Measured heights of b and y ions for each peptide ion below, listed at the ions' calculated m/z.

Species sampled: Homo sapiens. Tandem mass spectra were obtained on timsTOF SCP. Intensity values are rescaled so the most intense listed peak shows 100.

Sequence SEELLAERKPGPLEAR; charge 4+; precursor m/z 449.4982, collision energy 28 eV
293.171	63	y5++
375.199	38	y3
576.828	16	y10++
585.336	37	y5
612.346	100	y11++
642.357	28	y6
654.351	47	b12++
668.888	52	y12++
725.430	59	y13++
739.410	35	y7
867.505	13	y8

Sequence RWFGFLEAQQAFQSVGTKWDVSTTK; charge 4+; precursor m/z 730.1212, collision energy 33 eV
404.219	68	b6++
436.240	41	y4
468.740	100	b7++
490.256	23	b3
504.259	47	b8++
535.309	39	y5
547.278	49	b4
568.288	34	b9++
650.336	46	y6
654.843	34	y12++
667.836	51	b11++
694.346	52	b5
718.873	67	y13++
792.407	60	y14++
807.430	85	b6
827.925	38	y15++
836.415	26	y7
891.955	45	y16++
936.473	46	b7
955.984	67	y17++
991.503	16	y18++
1007.510	27	b8
1056.024	32	y19++
1122.579	22	y10
1135.568	30	b9
1263.627	41	b10
1308.679	15	y12
1609.791	5	b13

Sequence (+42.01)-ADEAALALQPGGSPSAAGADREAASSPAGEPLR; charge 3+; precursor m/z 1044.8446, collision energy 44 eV
429.162	66	b4
500.199	62	b5
613.283	100	b6
684.320	68	b7
797.404	58	b8
998.988	61	y21++
1056.009	51	y23++
1104.536	73	y24++
1168.565	53	y25++
1260.625	75	y27++
1352.686	28	y29++

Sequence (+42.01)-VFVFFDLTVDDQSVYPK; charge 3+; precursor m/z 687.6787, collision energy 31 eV
418.711	100	y7++
525.759	98	y9++
576.283	79	y10++
682.360	99	b5
690.338	55	y12++
951.442	49	y8
1110.587	58	b9

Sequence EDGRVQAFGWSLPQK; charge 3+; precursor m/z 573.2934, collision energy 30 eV
372.224	100	y3
378.685	74	b7++
379.713	69	y6++
481.758	70	y8++
485.308	71	y4
572.340	48	y5
573.770	47	b10++
673.828	16	b12++
685.326	46	b6
737.402	50	y13++
756.363	38	b7
758.420	41	y6
794.915	53	y14++
815.441	87	y7
903.432	32	b8
960.453	66	b9
962.509	40	y8
1033.547	63	y9